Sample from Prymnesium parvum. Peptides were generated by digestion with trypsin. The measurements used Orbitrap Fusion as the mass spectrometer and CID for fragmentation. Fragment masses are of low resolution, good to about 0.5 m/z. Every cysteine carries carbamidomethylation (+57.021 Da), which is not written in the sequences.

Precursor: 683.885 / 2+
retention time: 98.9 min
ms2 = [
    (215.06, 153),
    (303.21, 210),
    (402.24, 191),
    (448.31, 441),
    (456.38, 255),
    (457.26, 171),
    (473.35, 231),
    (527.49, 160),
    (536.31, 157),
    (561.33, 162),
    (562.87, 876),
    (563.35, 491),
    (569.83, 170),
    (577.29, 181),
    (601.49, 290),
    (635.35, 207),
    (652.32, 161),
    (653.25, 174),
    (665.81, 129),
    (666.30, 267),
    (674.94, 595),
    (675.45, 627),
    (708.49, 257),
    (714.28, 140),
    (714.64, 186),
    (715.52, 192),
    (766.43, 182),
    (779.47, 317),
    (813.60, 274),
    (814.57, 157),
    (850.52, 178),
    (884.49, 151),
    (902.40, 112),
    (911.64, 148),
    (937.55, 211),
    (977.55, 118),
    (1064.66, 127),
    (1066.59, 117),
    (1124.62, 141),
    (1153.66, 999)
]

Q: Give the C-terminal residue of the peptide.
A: R, that is, arginine.

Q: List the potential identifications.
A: ELPDVVLQAVGAR
Estimated probability: 99%

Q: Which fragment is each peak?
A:
215.06  a2
303.21  y3
402.24  y4
456.38  y5-NH3
473.35  y5
536.31  b5-H2O
562.87  y11++
601.49  y6
635.35  b6-H2O
653.25  b6
674.94  parent-H2O++
714.64  y7
766.43  b7
813.60  y8
814.57  y8 isotope
937.55  a9
1064.66  b10
1124.62  y11

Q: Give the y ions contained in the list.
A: y3, y4, y5, y6, y7, y8 and y11.